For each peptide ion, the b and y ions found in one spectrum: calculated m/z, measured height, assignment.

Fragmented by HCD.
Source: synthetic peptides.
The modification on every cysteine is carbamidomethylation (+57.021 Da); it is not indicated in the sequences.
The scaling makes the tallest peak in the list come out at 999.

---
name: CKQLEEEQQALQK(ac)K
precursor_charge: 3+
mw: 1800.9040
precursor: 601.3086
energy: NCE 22
mz_values: [147.113, 315.203, 317.218, 379.232, 394.684, 443.261, 445.277, 459.205, 507.783, 523.235, 558.361, 572.304, 587.264, 622.782, 629.398, 636.825, 659.318, 679.324, 743.354, 757.457, 788.361, 828.406, 885.515, 917.403, 1045.462]
intensity_values: [260, 50, 300, 180, 90, 200, 490, 460, 70, 619, 819, 160, 959, 949, 999, 60, 290, 260, 140, 649, 350, 330, 240, 280, 250]
ann: ["y1", "y5²⁺", "y2", "y6²⁺", "b6²⁺", "y7²⁺", "y3", "b7²⁺", "y8²⁺", "b8²⁺", "y4", "y9²⁺", "b9²⁺", "b10²⁺", "y5", "y10²⁺", "b5", "b11²⁺", "b12²⁺", "y6", "b6", "b13²⁺", "y7", "b7", "b8"]

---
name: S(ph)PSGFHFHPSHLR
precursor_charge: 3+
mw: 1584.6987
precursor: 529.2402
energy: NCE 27
mz_values: [175.119, 265.058, 288.203, 305.177, 352.090, 373.706, 425.262, 447.241, 512.294, 515.770, 589.304, 609.347, 617.815, 661.331, 709.857, 746.406, 893.474]
intensity_values: [80, 80, 30, 729, 20, 80, 80, 60, 120, 180, 90, 999, 739, 310, 90, 170, 70]
ann: ["y1", "b2", "y2", "y5²⁺", "b3", "y6²⁺", "y3", "y7²⁺", "y4", "y8²⁺", "y9²⁺", "y5", "y10²⁺", "y11²⁺", "y12²⁺", "y6", "y7"]

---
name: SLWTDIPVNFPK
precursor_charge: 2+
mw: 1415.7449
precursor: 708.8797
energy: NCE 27
mz_values: [147.113, 201.123, 244.166, 387.203, 391.234, 488.250, 505.277, 603.277, 608.822, 701.398, 716.361, 814.482, 929.509, 1030.557, 1173.594, 1216.636]
intensity_values: [120, 190, 240, 140, 100, 160, 70, 120, 130, 999, 100, 220, 340, 519, 110, 170]
ann: ["y1", "b2", "y2", "b3", "y3", "b4", "y4", "b5", "y10²⁺", "y6", "b6", "y7", "y8", "y9", "b10", "y10"]

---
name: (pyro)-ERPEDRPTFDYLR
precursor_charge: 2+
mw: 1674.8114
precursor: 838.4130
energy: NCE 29
mz_values: [175.119, 268.140, 288.203, 365.193, 451.266, 494.236, 534.285, 566.293, 591.799, 609.263, 613.283, 694.815, 704.846, 713.362, 751.357, 765.364, 911.462, 1067.563, 1110.533, 1182.590, 1225.560, 1408.686, 1501.707]
intensity_values: [200, 260, 20, 10, 749, 270, 50, 30, 20, 999, 140, 10, 160, 20, 90, 100, 250, 450, 20, 120, 260, 60, 50]
ann: ["y1", "b2", "y2", "b3", "y3", "b4", "y8²⁺", "y4", "y9²⁺", "b5", "b10²⁺", "b11²⁺", "y11²⁺", "y5", "b12²⁺", "b6", "y7", "y8", "b9", "y9", "b10", "y11", "b12"]

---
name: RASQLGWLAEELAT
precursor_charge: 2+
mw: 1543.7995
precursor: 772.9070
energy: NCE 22
mz_values: [191.103, 304.187, 433.229, 492.275, 556.320, 556.796, 562.272, 613.342, 621.317, 633.309, 677.859, 713.378, 746.393, 799.421, 912.505, 983.542, 1112.585, 1241.627, 1354.711]
intensity_values: [101, 89, 38, 76, 89, 152, 63, 51, 999, 51, 746, 594, 63, 202, 215, 177, 126, 291, 101]
ann: ["y2", "y3", "y4", "b9²⁺", "b5", "b10²⁺", "y5", "b6", "b11²⁺", "y6", "b12²⁺", "b13²⁺", "y7", "b7", "b8", "b9", "b10", "b11", "b12"]

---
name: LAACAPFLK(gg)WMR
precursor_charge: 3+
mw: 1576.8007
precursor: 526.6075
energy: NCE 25
mz_values: [175.119, 185.128, 256.166, 306.159, 367.692, 424.234, 487.233, 492.239, 497.768, 546.295, 581.813, 661.828, 697.347, 731.354, 732.866, 734.377, 847.461, 1091.582, 1162.619]
intensity_values: [120, 579, 70, 140, 110, 150, 160, 370, 40, 539, 280, 360, 999, 140, 699, 370, 110, 699, 180]
ann: ["y1", "b2", "b3", "y2", "y4²⁺", "y5²⁺", "b5", "y3", "y6²⁺", "y7²⁺", "y8²⁺", "y9²⁺", "y10²⁺", "b7", "y11²⁺", "y4", "y5", "y7", "y8"]